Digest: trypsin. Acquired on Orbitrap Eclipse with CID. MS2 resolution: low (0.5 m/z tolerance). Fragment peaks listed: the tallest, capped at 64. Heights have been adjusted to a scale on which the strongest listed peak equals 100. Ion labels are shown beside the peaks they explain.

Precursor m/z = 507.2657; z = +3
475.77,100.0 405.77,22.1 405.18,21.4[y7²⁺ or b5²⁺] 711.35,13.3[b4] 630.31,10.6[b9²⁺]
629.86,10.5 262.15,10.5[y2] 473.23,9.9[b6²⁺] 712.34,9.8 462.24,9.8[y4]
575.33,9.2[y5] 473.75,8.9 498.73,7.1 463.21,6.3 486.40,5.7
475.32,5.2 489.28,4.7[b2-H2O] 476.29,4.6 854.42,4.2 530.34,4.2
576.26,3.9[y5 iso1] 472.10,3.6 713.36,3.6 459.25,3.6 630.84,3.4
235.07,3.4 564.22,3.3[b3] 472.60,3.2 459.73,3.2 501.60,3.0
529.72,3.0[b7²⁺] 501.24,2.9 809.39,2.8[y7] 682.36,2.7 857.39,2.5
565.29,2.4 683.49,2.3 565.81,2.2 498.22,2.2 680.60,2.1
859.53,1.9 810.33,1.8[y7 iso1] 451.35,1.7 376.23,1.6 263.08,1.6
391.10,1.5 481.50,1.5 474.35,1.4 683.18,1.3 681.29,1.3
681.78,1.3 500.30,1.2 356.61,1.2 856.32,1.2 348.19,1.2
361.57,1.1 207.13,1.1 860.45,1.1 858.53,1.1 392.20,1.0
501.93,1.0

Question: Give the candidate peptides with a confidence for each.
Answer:
1. [+304.2071]-SDGFPHLAESR | 99%

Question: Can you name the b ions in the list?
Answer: b3, b4, b6, b7 and b9.

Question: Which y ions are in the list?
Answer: y2, y4, y5 and y7.